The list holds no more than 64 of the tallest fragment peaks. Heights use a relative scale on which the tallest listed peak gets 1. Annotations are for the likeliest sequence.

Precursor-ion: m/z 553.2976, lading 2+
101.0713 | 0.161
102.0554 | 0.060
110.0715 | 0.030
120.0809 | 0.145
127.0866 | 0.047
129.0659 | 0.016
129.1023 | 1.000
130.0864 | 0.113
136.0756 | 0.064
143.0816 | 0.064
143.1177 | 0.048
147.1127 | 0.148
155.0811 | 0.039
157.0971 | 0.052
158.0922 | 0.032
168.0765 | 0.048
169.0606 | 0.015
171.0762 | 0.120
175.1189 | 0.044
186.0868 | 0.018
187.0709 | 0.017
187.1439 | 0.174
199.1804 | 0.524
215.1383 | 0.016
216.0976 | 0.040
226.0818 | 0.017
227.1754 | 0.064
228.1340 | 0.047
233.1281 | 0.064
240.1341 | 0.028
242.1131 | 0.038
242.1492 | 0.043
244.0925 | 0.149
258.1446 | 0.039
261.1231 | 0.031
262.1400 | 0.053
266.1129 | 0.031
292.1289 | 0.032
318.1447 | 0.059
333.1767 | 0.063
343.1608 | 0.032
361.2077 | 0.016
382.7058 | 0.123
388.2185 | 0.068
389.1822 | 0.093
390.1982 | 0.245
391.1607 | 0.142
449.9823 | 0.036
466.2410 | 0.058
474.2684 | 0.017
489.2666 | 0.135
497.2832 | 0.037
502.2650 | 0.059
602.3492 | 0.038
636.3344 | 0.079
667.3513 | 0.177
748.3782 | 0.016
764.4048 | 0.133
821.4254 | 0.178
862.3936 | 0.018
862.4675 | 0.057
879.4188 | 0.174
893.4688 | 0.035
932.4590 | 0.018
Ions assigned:
147.1127,y1 +K
333.1767,y3 +GE
390.1982,y4 +G
489.2666,y5 +V
636.3344,y6 +F
879.4188,y8 +NE
227.1754,b2 +LI
129.1023,y1-H2O
130.0864,y1-NH3
258.1446,y2-H2O
862.3936,y8-NH3
199.1804,a2
226.0818,internal GGE-H2O
244.0925,internal GGE
343.1608,internal VGGE
391.1607,internal NEF
102.0554,Imm-E
120.0809,Imm-F
Proposed peptide: LINEFVGGEK [high]
Mods: none
Chemical formula: C50H80N12O16
Precursor mass error: -0.8 ppm
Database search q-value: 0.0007
Order not fixed by the main ion series: N3-E4, G8-E9

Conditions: Protein digestion was performed with trypsin. Instrument of acquisition: Q Exactive.